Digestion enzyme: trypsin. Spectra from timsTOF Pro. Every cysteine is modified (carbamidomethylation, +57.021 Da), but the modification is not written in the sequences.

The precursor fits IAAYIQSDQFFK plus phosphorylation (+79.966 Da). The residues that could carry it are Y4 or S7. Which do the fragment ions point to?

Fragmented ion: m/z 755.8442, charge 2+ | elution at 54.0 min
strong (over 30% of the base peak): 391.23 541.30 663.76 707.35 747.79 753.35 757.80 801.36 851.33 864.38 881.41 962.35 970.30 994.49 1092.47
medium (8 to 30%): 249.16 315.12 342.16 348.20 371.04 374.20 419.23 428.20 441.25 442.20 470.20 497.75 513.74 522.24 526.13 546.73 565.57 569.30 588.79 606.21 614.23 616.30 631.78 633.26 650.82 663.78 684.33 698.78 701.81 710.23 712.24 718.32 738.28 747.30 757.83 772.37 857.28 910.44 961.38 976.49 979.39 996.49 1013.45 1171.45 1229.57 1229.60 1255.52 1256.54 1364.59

Answer: S7 (IAAYIQS[Phospho]DQFFK). Checked against y6 at 851.33, y7 at 979.39 and y8 at 1092.47: S7 fits, no fit for Y4.

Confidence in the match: almost certain, 98%
Identified fragments: 391.23 is a4; 419.23 is b4; 441.25 is y3; 497.75 is y8-H3PO4++; 546.73 is y8++; 569.30 is y4; 663.78 is y10++; 684.33 is y5; 753.35 is y6-H3PO4; 851.33 is y6; 881.41 is y7-H3PO4; 961.38 is y7-H2O; 962.35 is y7-NH3; 979.39 is y7; 994.49 is y8-H3PO4; 1092.47 is y8; 1255.52 is y9; 1364.59 is b11